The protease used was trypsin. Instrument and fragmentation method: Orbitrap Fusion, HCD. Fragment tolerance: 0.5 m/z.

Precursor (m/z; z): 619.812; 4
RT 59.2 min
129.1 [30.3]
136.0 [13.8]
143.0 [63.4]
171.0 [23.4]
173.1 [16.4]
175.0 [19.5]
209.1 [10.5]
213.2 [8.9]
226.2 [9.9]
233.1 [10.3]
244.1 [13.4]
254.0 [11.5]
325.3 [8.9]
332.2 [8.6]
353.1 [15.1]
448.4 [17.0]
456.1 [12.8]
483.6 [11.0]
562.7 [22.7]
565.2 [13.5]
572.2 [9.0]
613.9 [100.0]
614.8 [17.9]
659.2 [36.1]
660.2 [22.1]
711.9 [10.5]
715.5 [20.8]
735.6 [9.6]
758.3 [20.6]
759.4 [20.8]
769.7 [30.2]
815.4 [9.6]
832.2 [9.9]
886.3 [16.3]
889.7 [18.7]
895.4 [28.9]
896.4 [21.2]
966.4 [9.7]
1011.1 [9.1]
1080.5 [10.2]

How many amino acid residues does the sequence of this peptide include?
It contains 22 residues.

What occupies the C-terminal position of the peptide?
R, that is, arginine.

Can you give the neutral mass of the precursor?
In daltons, 2475.219, from (m/z − 1.00728) × 4.

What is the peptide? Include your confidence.
GLTALDKDSFSDPYAHVSFLHR (99%)

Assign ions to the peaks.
[(175.0, "y1"), (213.2, "y3(2+)"), (572.2, "y4"), (659.2, "y5"), (758.3, "y6"), (895.4, "y7"), (966.4, "y8"), (565.2, "y9(2+)"), (613.9, "y10(2+)"), (832.2, "y14(2+)"), (889.7, "y15(2+)"), (1011.1, "y17(2+)"), (711.9, "y18(3+)"), (735.6, "y19(3+)"), (769.7, "y20(3+)"), (171.0, "b2"), (456.1, "b5"), (254.0, "b3-H2O"), (143.0, "a2"), (244.1, "a3"), (136.0, "immonium Y"), (896.4, "y7 13C")]

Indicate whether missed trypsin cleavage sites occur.
1, after K7.

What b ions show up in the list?
b2 and b5.

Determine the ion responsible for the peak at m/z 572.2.
m/z 572.2 represents y4, namely the last 4 residues (FLHR), charge 1+.

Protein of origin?
Myoferlin isoform X1 (myof.L, A0A8J0T9Y7), residues 1147 to 1168; the same sequence is also encoded elsewhere (other genes: 2).